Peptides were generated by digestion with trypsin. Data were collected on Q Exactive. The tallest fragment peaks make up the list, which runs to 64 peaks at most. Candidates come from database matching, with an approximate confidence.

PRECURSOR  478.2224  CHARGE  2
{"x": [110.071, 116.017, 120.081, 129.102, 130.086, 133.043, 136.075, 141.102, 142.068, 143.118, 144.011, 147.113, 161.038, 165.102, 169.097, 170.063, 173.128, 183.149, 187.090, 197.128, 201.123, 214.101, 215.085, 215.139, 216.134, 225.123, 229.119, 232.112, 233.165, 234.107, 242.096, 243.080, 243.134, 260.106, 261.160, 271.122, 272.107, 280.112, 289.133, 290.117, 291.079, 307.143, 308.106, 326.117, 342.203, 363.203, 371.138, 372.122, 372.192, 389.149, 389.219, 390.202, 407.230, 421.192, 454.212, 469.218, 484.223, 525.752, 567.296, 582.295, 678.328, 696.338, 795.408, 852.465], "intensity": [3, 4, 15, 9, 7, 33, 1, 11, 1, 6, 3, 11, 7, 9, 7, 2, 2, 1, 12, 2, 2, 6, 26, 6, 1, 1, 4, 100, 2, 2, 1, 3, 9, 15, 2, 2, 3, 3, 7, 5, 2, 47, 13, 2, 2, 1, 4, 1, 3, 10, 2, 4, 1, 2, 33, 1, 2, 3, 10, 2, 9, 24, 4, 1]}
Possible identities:
1) C(cam)VEIFC(cam)K: secure, 99%
PTMs: carbamidomethylation on C1 and carbamidomethylation on C6; Mass error: -0.1 ppm; Backbone bonds with an ion: 6 of 6; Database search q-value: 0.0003; Measured neutral mass: 954.430 Da; Residues whose order the peaks leave open: none
Assignments:
mz,ion
232.11,a2
307.14,y2
454.21,y3
133.04,a1
696.34,y5
120.08,imm F
260.11,b2
308.11,internal FC(cam)
147.11,y1
389.15,b3
567.30,y4
678.33,y5-18
243.13,internal EI
129.10,y1-18
289.13,y2-18
130.09,y1-17
215.14,internal EI-28
290.12,y2-17
795.41,y6
229.12,internal VE
371.14,b3-18
390.20,internal EIF
280.11,internal FC(cam)-28
372.19,internal EIF-18
233.17,internal IF-28
261.16,internal IF
484.22,b4-18
342.20,internal VEI
201.12,internal VE-28
421.19,internal IFC(cam)
242.10,b2-18
469.22,precursor-18^2+
225.12,internal EI-18